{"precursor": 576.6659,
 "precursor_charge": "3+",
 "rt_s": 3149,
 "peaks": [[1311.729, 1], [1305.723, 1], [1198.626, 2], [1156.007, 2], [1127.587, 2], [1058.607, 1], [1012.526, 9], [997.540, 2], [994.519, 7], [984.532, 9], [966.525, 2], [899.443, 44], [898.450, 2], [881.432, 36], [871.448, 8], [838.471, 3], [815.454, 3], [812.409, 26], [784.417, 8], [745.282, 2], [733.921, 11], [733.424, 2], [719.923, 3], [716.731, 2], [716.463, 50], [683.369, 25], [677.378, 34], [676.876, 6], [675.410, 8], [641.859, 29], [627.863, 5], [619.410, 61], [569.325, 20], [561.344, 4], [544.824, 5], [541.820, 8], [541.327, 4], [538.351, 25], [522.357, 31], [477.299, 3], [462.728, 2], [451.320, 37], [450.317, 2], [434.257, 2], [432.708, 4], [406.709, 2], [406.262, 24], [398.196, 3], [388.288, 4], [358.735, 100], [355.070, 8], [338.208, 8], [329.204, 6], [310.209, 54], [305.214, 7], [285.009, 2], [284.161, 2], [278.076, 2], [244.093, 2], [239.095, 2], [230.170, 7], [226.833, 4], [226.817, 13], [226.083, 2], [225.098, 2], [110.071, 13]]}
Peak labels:
358.74  y4++
619.41  y3
310.21  y3++
716.46  y4
899.44  b5
451.32  y1
881.43  b5-H2O
522.36  y2
812.41  b4
683.37  b3
406.26  b1
569.33  b2
1012.53  b6
984.53  a6
784.42  a4
871.45  a5
305.21  whole tag
994.52  b6-H2O
541.33  a2
244.09  internal NE
226.08  internal NE-H2O
Possible sequences:
#1 [TMTpro]-TYNESLPPAK[TMTpro] (secure, 99%)
Modifications: a TMTpro tag on the N-terminus and a TMTpro tag on K10; Error: +0.5 ppm; Matched intensity: 69%; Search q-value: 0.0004; Precursor neutral mass: 1726.976 Da

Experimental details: Proteins were digested with trypsin. Recorded on Orbitrap Fusion Lumos.